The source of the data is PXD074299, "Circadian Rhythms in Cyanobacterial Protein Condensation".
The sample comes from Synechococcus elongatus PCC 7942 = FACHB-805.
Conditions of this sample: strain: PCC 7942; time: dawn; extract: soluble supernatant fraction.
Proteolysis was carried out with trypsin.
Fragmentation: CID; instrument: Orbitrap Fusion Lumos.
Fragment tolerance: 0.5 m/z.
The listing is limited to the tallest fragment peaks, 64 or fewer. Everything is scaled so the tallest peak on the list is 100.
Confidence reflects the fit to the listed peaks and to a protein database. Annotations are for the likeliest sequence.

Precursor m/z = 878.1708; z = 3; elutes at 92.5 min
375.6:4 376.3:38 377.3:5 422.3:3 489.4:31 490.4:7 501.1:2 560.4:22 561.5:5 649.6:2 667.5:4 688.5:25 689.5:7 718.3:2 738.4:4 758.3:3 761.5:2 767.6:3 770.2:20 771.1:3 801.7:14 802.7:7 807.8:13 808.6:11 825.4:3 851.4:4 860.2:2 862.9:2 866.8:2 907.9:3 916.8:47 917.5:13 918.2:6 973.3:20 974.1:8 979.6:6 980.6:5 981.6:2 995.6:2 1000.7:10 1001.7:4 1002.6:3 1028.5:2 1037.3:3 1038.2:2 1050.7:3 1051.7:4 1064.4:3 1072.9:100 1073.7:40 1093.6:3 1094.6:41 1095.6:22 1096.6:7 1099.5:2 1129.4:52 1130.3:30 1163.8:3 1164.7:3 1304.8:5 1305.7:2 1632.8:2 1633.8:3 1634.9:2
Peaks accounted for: 1072.9 -> b19++ | 1129.4 -> b20++ | 916.8 -> b16++ | 1094.6 -> b8 | 376.3 -> y1 | 489.4 -> y2 | 688.5 -> y4 | 1095.6 -> b8 M+1 | 560.4 -> y3 | 973.3 -> b17++ | 770.2 -> y13++ | 801.7 -> y5 | 807.8 -> b14-H2O++ | 1000.7 -> y7 | 802.7 -> y5 M+1 | 490.4 -> y2 M+1 | 689.5 -> y4 M+1 | 561.5 -> y3 M+1 | 377.3 -> y1 M+1 | 1304.8 -> b10 | 1001.7 -> y7 M+1 | 738.4 -> b4 | 825.4 -> b5 | 767.6 -> b13++ | 1632.8 -> b14 | 1305.7 -> b10 M+1 | 995.6 -> b7
Proposed peptide: [TMT6plex]-ETYN[Deamidated]SLGVPIGATVQAIQAIK[TMT6plex] - fairly confident
Mods: a TMT 6/10/11-plex tag on the N-terminus, deamidation on N4 and a TMT 6/10/11-plex tag on K21
Chemical formula: C113[13C]8H200N26[15N]2O36
Precursor mass error: +0.6 ppm
Intensity explained: 72%
Backbone bonds with an ion: 12 of 20
Protein's organism: Synechococcus sp.
Neutral mass: 2631.491 Da
Order taken from the database: E1-N4, L6-G7, P9-I10, G11-T13, Q15-A16